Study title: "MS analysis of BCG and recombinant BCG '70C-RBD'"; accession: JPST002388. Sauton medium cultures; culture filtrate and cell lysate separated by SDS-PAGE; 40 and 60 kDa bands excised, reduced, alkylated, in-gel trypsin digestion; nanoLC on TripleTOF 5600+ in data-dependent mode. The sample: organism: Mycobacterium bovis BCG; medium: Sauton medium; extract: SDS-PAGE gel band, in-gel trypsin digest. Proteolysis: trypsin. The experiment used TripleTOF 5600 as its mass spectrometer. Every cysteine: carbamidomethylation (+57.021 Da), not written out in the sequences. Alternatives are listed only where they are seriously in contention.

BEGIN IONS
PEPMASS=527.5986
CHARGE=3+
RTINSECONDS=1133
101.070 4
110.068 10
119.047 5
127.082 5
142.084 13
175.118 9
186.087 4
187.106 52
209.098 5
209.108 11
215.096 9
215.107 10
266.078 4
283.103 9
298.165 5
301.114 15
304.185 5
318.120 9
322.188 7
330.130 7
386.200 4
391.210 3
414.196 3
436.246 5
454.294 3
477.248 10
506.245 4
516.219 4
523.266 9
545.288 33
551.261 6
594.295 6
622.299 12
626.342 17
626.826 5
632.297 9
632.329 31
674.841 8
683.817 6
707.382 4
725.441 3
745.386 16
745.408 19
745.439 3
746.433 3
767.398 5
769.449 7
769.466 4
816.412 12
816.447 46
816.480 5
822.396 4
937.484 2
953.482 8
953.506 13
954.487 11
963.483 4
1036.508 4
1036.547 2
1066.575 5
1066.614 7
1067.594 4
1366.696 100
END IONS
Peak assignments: {"1366.696": "y12", "187.106": "a2", "816.447": "y7", "545.288": "y4", "632.329": "y5", "745.408": "y6", "626.342": "y11^2", "301.114": "internal DGQ", "953.506": "y8", "477.248": "y8^2", "175.118": "y1", "318.120": "y2-17", "674.841": "y12-18^2", "322.188": "internal LHA", "330.130": "b3", "1066.575": "y9", "186.087": "internal GQ", "101.070": "imm. Q", "1036.508": "b10"}
Call: DVDGQLHALSPICR [99%]
Error: -2.3 ppm
Bonds covered: 9 of 13
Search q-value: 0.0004
Neutral mass: 1579.774 Da
Residues whose order the peaks leave open: D1-V2, G4-Q5, P11-C13